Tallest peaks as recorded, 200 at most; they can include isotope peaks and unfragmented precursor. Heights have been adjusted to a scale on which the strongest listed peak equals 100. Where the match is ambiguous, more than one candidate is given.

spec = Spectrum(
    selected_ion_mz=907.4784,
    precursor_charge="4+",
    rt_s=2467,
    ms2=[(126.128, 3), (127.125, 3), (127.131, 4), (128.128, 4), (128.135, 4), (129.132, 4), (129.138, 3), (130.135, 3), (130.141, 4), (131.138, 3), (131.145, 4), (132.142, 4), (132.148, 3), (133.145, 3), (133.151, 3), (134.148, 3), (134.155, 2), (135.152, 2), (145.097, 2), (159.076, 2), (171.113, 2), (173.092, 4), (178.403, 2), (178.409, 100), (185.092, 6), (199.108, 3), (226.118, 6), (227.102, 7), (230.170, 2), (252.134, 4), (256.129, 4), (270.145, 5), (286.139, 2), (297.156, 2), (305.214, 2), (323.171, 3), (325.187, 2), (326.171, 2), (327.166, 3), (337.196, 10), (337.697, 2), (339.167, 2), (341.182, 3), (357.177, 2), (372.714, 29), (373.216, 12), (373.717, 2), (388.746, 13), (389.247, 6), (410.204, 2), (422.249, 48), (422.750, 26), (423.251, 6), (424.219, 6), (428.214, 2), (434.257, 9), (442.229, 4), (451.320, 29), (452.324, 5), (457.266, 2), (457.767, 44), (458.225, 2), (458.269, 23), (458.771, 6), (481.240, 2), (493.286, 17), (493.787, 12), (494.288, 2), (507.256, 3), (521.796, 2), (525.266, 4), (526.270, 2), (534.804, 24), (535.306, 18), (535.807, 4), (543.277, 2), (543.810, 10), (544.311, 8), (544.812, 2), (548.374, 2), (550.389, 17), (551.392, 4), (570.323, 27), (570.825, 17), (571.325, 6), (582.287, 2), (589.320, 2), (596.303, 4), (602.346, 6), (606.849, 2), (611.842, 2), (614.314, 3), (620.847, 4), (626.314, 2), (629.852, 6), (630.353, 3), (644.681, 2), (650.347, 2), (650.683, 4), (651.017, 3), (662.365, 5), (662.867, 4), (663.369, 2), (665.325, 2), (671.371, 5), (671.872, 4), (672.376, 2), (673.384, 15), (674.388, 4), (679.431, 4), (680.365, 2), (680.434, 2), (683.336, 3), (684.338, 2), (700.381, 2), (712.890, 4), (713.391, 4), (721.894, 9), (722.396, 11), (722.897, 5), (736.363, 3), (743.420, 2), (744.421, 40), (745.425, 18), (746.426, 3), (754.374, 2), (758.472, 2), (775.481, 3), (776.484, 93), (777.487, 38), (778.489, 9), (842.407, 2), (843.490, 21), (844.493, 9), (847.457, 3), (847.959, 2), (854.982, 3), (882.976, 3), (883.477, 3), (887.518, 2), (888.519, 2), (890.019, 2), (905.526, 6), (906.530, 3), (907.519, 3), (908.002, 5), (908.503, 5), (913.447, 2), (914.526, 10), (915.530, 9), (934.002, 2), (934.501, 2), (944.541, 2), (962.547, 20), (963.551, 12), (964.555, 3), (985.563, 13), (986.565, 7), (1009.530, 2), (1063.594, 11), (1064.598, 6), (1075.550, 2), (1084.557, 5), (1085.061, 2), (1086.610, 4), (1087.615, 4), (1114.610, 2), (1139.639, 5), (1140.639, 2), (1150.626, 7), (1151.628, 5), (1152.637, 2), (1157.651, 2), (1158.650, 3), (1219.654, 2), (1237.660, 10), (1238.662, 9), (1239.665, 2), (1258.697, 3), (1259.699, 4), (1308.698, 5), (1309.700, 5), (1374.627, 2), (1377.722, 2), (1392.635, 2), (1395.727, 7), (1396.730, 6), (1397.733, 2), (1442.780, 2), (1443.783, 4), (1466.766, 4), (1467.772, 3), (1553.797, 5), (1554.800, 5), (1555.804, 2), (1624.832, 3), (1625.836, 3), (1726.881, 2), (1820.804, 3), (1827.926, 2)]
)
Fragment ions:
| m/z | ion |
|---|---|
| 451.320 | y(1) |
| 550.389 | y(2) |
| 679.431 | y(3) |
| 776.484 | y(4) |
| 388.746 | y(4)++ |
| 905.526 | y(5) |
| 962.547 | y(6) |
| 1063.594 | y(7) |
| 1150.626 | y(8) |
| 1237.660 | y(9) |
| 1308.698 | y(10) |
| 1395.727 | y(11) |
| 1466.766 | y(12) |
| 1553.797 | y(13) |
| 1624.832 | y(14) |
| 434.257 | b(1) |
| 602.346 | b(3) |
| 673.384 | b(4) |
| 744.421 | b(5) |
| 843.490 | b(6) |
| 914.526 | b(7) |
| 985.563 | b(8) |
| 1086.610 | b(9) |
| 1157.651 | b(10) |
| 1258.697 | b(11) |
| 758.472 | y(4)-H2O |
| 887.518 | y(5)-H2O |
| 944.541 | y(6)-H2O |
| 1219.654 | y(9)-H2O |
| 1377.722 | y(11)-H2O |
| 1075.550 | y(20)-NH3++ |
| 1139.639 | b(10)-H2O |
| 1442.780 | b(13)-H2O |
| 145.097 | int(AT-CO) |
| 159.076 | int(AS) |
| 171.113 | int(AV) |
| 173.092 | int(AT) |
| 199.108 | int(TP) |
| 227.102 | int(EP) |
| 252.134 | int(TPA-H2O) |
| 270.145 | int(TPA) |
| 326.171 | int(PEV) |
| 341.182 | int(PATA) |
| 442.229 | int(PATAT) |
| 543.277 | int(PATATT) |
| 305.214 | cleaved tag |
| 126.128 | tag reporter |
| 127.125 | tag reporter |
| 127.131 | tag reporter |
| 128.128 | tag reporter |
| 128.135 | tag reporter |
| 129.132 | tag reporter |
| 129.138 | tag reporter |
| 130.135 | tag reporter |
| 130.141 | tag reporter |
| 131.138 | tag reporter |
| 131.145 | tag reporter |
| 132.142 | tag reporter |
| 132.148 | tag reporter |
| 133.145 | tag reporter |
| 133.151 | tag reporter |
| 134.148 | tag reporter |
| 134.155 | tag reporter |
| 135.152 | tag reporter |
| 389.247 | y(4)++ isotope |
| 452.324 | y(1) isotope |
| 551.392 | y(2) isotope |
| 674.388 | b(4) isotope |
| 680.434 | y(3) isotope |
| 745.425 | b(5) isotope |
| 746.426 | b(5) 2nd isotope |
| 777.487 | y(4) isotope |
| 778.489 | y(4) 2nd isotope |
| 844.493 | b(6) isotope |
| 888.519 | y(5)-H2O isotope |
| 906.530 | y(5) isotope |
| 915.530 | b(7) isotope |
| 963.551 | y(6) isotope |
| 964.555 | y(6) 2nd isotope |
| 986.565 | b(8) isotope |
| 1064.598 | y(7) isotope |
| 1087.615 | b(9) isotope |
| 1140.639 | b(10)-H2O isotope |
| 1151.628 | y(8) isotope |
| 1152.637 | y(8) 2nd isotope |
| 1238.662 | y(9) isotope |
| 1239.665 | y(9) 2nd isotope |
| 1259.699 | b(11) isotope |
| 1309.700 | y(10) isotope |
| 1396.730 | y(11) isotope |
| 1397.733 | y(11) 2nd isotope |
| 1443.783 | b(13)-H2O isotope |
| 1467.772 | y(12) isotope |
| 1554.800 | y(13) isotope |
| 1555.804 | y(13) 2nd isotope |
| 1625.836 | y(14) isotope |
Likeliest peptide: [TMTpro]-EPAAAVAATATTTPATATTASASASSTGEPEVK[TMTpro]
How sure: very high, 99%
PTMs: a TMTpro tag on the N-terminus and a TMTpro tag on K33
Formula: C141[13C]14H258N36[15N]4O58
Calculated mass: 3625.8820 Da
Precursor error: +0.7 ppm
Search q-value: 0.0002
Precursor neutral mass: 3625.884 Da
Order taken from the database: P2-A3, T12-T19

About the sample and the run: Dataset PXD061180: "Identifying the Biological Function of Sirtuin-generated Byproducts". The specimen is from Homo sapiens. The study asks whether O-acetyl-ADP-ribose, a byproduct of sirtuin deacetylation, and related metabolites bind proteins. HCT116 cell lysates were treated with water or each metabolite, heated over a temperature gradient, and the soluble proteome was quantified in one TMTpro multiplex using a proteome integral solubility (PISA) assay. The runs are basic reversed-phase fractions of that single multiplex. Conditions of this sample: strain: HCT116; material: cell lysate; extract: soluble fraction after 48-58 °C heat gradient; multiplexed treatments: water control, O-acetyl-ADP-ribose, ADP-ribose, nicotinamide, NAD, AMP (1 mM each). enzyme=trypsin. The mass spectrometer used was Orbitrap Fusion Lumos, with HCD as the fragmentation method.